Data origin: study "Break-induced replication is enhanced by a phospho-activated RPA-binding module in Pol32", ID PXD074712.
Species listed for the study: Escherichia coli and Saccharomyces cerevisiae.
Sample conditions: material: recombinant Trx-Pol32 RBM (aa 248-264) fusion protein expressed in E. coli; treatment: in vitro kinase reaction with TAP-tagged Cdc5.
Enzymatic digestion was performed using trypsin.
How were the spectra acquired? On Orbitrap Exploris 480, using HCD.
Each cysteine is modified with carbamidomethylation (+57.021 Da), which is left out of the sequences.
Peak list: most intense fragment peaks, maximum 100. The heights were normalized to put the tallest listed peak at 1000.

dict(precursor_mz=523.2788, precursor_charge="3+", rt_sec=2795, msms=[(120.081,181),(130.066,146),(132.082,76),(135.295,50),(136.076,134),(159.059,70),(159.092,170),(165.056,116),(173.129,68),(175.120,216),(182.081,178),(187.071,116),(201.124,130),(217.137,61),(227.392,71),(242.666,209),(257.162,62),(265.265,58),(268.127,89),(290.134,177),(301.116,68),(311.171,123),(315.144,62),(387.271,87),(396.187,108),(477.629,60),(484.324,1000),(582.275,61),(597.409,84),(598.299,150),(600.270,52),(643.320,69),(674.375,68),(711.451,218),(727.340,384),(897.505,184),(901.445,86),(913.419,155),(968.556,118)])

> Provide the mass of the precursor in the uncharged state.
Applying (m/z − 1.00728) × 3 yields 1566.815 Da.

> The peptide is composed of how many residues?
Its length is 15 residues.

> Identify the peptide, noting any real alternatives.
EGVAGWAGENLPLVR (prob. 99%)

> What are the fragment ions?
159.092 = imm W, 175.120 = y1, 187.071 = b2, 242.666 = y4^2+, 257.162 = y2-NH3, 268.127 = b3-H2O, 301.116 = internal-GEN, 315.144 = internal-AGW, 387.271 = y3, 396.187 = b5-H2O, 484.324 = y4, 582.275 = b6-H2O, 597.409 = y5, 600.270 = b6, 711.451 = y6, 897.505 = y8, 968.556 = y9

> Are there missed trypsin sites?
There are none.